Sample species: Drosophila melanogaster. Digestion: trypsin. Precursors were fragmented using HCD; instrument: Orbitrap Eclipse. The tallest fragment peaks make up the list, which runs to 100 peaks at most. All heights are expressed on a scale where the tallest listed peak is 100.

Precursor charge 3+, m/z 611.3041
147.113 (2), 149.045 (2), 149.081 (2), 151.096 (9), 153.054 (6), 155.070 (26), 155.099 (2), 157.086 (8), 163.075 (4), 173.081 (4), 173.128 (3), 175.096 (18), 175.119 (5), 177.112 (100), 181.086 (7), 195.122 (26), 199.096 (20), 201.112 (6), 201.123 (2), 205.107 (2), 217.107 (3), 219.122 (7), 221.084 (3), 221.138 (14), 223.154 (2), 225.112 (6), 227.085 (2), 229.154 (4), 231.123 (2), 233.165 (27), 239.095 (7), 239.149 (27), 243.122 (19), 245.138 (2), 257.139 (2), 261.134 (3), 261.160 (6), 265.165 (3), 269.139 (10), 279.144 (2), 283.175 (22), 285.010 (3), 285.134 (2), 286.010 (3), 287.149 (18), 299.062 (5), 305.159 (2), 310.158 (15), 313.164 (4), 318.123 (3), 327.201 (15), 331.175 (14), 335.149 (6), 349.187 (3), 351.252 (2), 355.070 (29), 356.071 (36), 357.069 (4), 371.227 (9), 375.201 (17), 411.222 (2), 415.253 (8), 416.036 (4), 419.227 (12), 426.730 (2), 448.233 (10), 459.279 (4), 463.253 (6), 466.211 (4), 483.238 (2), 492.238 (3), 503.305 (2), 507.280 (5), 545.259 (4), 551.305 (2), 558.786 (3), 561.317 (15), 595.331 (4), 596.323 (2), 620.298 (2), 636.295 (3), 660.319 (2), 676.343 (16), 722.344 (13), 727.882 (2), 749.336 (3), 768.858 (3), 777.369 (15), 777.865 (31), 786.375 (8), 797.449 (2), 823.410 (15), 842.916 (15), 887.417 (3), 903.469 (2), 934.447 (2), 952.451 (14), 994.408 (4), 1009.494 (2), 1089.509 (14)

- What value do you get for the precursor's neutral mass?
  1830.890 Da, the result of (m/z minus 1.00728) times 3.

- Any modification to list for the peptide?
  Yes. To be listed: biotinylation on K4 and carbamidomethylation on C11.

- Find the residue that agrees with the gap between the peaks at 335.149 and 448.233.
  Measured gap 113.084 versus residue mass 113.084: a match to leucine or isoleucine (L/I).

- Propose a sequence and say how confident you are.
  FLQK[+226.0776]HEFDLIC[+57.0215]R (fairly confident)

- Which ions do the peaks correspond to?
  y1 at 175.119; y2 at 335.149; y3 at 448.233; y4 at 561.317; y5 at 676.343; y6 at 823.410; y7 at 952.451; y8 at 1089.509; y8²⁺ at 545.259; y9²⁺ at 722.344; y10²⁺ at 786.375; y11²⁺ at 842.916; b2 at 261.160; b6 at 1009.494; b8²⁺ at 636.295; y2-NH3 at 318.123; y7-H2O at 934.447; y10-H2O²⁺ at 777.369; y10-NH3²⁺ at 777.865; a2 at 233.165; int. LQK[+226.0776] at 596.323; int. QK[+226.0776]H at 620.298; int. QK[+226.0776]HE at 749.336

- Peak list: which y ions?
  y1, y2, y3, y4, y5, y6, y7, y8, y9, y10 and y11.

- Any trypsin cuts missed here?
  No.